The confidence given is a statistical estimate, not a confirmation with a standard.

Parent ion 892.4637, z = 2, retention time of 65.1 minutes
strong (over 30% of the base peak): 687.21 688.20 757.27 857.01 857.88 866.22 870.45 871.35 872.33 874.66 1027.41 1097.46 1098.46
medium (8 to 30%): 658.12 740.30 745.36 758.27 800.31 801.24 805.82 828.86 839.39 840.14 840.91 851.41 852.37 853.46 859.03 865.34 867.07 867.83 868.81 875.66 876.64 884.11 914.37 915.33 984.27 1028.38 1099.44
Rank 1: (cam)-DGSIDLVINLPNNNTK
Estimated confidence: 35%
Not ruled out: something else (prob. 65%)
Observed mass: 1782.913 Da
Peaks accounted for:
658.12 → b(6)
687.21 → y(6)
688.20 → y(6) isotope
757.27 → b(7)
758.27 → b(7) isotope
800.31 → y(7)
870.45 → b(8)
914.37 → y(8)
915.33 → y(8) isotope
1027.41 → y(9)
1028.38 → y(9) isotope
1097.46 → b(10)
1098.46 → b(10) isotope

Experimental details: Recorded for this sample: material: liver. The sample was digested using trypsin. Precursor fragmentation: CID. The fragment scans are low resolution (about ±0.5 m/z).